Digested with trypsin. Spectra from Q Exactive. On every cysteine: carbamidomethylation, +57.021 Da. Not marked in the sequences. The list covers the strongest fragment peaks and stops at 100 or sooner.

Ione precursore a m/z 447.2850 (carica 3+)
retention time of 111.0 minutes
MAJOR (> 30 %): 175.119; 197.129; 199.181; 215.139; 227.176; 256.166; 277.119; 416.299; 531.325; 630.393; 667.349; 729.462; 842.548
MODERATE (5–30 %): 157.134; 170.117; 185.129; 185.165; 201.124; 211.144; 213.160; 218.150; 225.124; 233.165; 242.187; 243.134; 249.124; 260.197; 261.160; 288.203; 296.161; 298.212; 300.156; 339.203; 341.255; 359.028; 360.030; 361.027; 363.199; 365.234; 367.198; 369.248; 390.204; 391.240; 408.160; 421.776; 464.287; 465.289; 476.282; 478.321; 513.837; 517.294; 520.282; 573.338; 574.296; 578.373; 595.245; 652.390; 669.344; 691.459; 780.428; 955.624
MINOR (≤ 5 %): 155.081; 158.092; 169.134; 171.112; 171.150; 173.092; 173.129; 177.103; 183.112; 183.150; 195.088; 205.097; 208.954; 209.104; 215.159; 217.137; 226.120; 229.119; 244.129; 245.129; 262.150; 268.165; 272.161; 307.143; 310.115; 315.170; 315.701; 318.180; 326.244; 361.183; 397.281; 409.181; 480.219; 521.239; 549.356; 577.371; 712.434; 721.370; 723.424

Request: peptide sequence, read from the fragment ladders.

Given a precursor m/z of 447.2850 and a charge of 3+, the neutral mass equals 1338.833 Da.

y ions in order from the C-terminus, measured from water plus a proton (19.018):
y1 175.119: +156.101 = R
y2 288.203: +113.084 = L/I
y3 416.299: +128.096 = K
y4 531.325: +115.026 = D
y5 630.393: +99.068 = V
y6 729.462: +99.069 = V
y7 842.548: +113.086 = L/I
y8 955.624: +113.076 = L/I
Whole peptide (MH+) minus the last y ion: 384.22 = an unassigned stretch

Sequence with mass gaps: [gap 384.22]LLVVDKLR. Read L as L or I.

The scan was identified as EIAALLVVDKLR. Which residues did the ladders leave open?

384.22 = EIAA (calculated 384.201)
Calculated mass 1338.823 Da; observed 1338.833 Da.

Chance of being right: 0.99
Fragment ions: 175.119 (y1), 288.203 (y2), 416.299 (y3), 531.325 (y4), 630.393 (y5), 315.701 (y5++), 729.462 (y6), 365.234 (y6++), 842.548 (y7), 421.776 (y7++), 955.624 (y8), 478.321 (y8++), 513.837 (y9++), 549.356 (y10++), 243.134 (b2), 158.092 (y1-NH3), 712.434 (y6-NH3), 225.124 (b2-H2O), 296.161 (b3-H2O), 367.198 (b4-H2O), 215.139 (a2), 256.166 (int IAA), 298.212 (int ALL), 326.244 (int LLV), 369.248 (int IAAL), 397.281 (int ALLV)